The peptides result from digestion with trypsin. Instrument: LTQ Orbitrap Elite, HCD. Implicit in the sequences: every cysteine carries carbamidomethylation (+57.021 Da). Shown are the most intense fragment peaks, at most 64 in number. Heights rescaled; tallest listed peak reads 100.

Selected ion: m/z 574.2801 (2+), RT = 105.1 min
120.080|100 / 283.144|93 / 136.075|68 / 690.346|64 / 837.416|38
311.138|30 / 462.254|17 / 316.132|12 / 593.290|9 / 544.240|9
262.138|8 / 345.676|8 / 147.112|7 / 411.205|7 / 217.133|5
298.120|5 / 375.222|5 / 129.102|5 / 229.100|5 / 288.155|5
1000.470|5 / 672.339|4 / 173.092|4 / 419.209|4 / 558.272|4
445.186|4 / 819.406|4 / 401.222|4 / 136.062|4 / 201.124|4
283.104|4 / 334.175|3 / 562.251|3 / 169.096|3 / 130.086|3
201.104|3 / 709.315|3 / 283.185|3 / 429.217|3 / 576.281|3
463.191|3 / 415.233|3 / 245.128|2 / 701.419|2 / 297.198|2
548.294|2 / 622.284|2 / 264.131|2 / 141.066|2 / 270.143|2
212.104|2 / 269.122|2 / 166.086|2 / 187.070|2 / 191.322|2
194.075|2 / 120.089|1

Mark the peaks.
147.11 -> y1 +K; 262.14 -> y2 +D; 375.22 -> y3 +I; 462.25 -> y4 +S; 593.29 -> y5 +M; 690.35 -> y6 +P; 345.68 -> y6 2+; 837.42 -> y7 +F; 419.21 -> y7 2+; 1000.47 -> y8 +Y; 311.14 -> b2 +FY; 129.10 -> y1-H2O; 130.09 -> y1-NH3; 672.34 -> y6-H2O; 819.41 -> y7-H2O; 283.14 -> a2; 201.10 -> internal PM-CO; 201.12 -> internal SI; 217.13 -> internal FP-CO; 229.10 -> internal PM; 245.13 -> internal FP; 298.12 -> internal PMS-H2O; 316.13 -> internal PMS; 429.22 -> internal PMSI; 544.24 -> internal PMSID; 120.08 -> imm(F); 136.08 -> imm(Y)

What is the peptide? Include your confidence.
1) FYFPMSIDK: 99%

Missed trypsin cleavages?
No, none.

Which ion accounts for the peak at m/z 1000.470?
That's y8 at m/z 1000.470, in other words the last 8 residues (YFPMSIDK), charge 1+.

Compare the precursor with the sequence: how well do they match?
Theory gives m/z 574.2783; the error is then +3.2 ppm.